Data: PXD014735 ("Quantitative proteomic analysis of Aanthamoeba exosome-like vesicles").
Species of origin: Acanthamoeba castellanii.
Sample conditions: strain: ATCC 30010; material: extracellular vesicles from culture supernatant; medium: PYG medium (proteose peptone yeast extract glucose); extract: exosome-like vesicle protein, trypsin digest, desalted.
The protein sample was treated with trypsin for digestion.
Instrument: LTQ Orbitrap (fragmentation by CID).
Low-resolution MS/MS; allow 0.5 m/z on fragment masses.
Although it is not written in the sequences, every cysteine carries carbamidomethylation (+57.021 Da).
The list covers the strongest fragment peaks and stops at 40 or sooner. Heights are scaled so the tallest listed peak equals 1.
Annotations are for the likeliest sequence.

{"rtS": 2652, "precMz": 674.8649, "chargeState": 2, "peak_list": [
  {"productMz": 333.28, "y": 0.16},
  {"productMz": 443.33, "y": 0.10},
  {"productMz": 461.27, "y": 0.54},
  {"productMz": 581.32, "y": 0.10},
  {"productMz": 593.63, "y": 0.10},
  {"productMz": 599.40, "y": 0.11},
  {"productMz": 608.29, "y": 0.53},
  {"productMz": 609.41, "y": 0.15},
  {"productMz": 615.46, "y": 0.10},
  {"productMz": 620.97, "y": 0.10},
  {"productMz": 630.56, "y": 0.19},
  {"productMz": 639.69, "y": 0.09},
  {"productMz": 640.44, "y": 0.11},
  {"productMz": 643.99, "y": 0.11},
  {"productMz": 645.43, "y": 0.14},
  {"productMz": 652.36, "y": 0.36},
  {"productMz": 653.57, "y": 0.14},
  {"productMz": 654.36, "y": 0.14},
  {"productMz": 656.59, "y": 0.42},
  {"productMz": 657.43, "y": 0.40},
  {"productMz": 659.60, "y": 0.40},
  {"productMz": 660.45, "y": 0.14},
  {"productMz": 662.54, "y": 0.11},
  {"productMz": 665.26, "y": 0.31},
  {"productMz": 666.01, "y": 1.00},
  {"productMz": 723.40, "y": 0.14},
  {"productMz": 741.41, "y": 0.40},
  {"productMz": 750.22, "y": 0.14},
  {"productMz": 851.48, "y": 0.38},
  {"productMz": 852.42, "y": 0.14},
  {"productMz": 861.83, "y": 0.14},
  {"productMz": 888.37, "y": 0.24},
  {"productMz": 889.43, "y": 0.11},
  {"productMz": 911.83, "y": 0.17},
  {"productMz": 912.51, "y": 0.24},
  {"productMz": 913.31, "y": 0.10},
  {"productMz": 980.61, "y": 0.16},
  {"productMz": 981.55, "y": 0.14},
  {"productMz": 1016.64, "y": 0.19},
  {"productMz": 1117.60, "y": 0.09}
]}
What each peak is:
mz,ion
333.28,y3
461.27,y4
608.29,y5
750.22,y7
851.48,y8
980.61,y9
639.69,y12++
599.40,b6
741.41,b8
888.37,b9
1016.64,b10
1117.60,b11
443.33,y4-H2O
581.32,b6-H2O
652.36,b7-H2O
723.40,b8-H2O
666.01,p-H2O++
609.41,y5 M+1
852.42,y8 M+1
889.43,b9 M+1
Sequence: ALALETAAFQTGR
Match confidence: 0.99
Could also be: none close
Molecular formula: C59H97N17O19
Calculated monoisotopic mass: 1347.7147 Da
Precursor mass error: +0.4 ppm
Matched intensity: 58%
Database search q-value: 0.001
Species: Acanthamoeba castellanii
Measured neutral mass: 1347.715 Da